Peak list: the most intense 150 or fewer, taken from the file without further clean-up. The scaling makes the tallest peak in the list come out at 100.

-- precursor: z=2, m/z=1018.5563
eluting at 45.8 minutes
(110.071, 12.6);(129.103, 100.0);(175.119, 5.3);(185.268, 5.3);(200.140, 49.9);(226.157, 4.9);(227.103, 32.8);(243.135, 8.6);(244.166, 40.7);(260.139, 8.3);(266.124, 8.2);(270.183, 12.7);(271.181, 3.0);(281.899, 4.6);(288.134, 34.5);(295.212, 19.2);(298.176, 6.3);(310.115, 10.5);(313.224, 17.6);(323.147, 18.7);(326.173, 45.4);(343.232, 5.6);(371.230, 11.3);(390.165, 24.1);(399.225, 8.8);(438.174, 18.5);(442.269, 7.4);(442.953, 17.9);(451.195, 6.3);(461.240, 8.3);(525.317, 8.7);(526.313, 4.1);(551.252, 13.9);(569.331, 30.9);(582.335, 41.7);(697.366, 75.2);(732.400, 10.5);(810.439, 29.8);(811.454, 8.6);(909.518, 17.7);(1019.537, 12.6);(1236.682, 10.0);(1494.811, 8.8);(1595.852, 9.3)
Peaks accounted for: y4 at 525.32 | y5 at 582.34 | y6 at 697.37 | y7 at 810.44 | y8 at 909.52 | y11 at 1236.68 | b2 at 200.14 | b3 at 313.22 | b4 at 442.27 | y1-18 at 129.10 | y3-17 at 371.23 | b3-18 at 295.21 | internal-N(deam)GH at 310.12 | internal-GHQ at 323.15 | internal-N(deam)GHQ at 438.17 | imm(H) at 110.07
Top candidate: AKIETAADDVLVIN(deam)GHQIK
Estimated confidence: 99%
Also possible: nothing close
Modified residues: deamidation on N14 | Calculated mass: 2035.0950 Da | Precursor mass error: +1.5 ppm | Measured neutral mass: 2035.098 Da | Residues whose order the peaks leave open: A1-K2, T5-D8, D9-L11, H16-K19

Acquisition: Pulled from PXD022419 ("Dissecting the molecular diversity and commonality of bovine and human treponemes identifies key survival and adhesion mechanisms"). Digestion was done with trypsin. MS/MS acquired on Q Exactive.